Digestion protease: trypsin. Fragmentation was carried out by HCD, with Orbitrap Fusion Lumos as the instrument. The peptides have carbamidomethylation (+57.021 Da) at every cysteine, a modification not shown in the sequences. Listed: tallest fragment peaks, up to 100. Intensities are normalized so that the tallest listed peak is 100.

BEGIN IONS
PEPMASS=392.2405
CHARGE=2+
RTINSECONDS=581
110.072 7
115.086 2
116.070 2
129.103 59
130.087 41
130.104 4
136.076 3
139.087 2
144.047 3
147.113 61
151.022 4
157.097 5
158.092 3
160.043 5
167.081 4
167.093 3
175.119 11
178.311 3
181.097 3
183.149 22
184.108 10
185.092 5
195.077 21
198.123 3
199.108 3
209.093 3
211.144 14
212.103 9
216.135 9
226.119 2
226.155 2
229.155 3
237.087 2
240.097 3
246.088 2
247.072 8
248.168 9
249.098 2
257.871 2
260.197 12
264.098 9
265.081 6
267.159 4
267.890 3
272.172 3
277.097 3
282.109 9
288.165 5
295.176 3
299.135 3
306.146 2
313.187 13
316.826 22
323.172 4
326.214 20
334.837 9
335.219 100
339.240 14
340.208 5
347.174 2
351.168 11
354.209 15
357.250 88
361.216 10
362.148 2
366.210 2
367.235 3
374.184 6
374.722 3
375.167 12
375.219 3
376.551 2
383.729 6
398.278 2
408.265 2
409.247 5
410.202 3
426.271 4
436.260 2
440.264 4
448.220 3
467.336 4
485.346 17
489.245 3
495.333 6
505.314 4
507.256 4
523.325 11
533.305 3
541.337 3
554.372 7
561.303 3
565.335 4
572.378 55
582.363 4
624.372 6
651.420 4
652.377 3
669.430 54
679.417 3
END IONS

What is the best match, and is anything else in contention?
NPSKPIK
Confidence: 99%
Alternatives: -

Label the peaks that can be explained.
- 147.113: y1
- 260.197: y2
- 357.250: y3
- 485.346: y4
- 572.378: y5
- 669.430: y6
- 335.219: y6²⁺
- 212.103: b2
- 299.135: b3
- 129.103: y1-H2O
- 130.087: y1-NH3
- 339.240: y3-H2O
- 467.336: y4-H2O
- 554.372: y5-H2O
- 651.420: y6-H2O
- 326.214: y6-H2O²⁺
- 195.077: b2-NH3
- 282.109: b3-NH3
- 410.202: b4-NH3
- 507.256: b5-NH3
- 184.108: a2
- 383.729: precursor-NH3²⁺
- 157.097: PS-CO internal
- 167.081: PS-H2O internal
- 183.149: PI-CO internal
- 185.092: PS internal
- 198.123: SK-H2O internal
- 211.144: PI internal
- 216.135: SK internal
- 226.155: KP internal
- 295.176: PSK-H2O internal
- 313.187: PSK internal
- 426.271: SKPI internal
- 523.325: PSKPI internal
- 130.104: y1-H2O isotope

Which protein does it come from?
OTU domain-containing protein 4 (OTUD4, Q01804), residues 366 to 372.

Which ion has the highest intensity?
m/z 335.219, ion y6²⁺, the last 6 residues (PSKPIK), charge 2+.

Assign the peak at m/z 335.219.
The signal at m/z 335.219 is annotated y6²⁺: the last 6 residues (PSKPIK), charge 2+.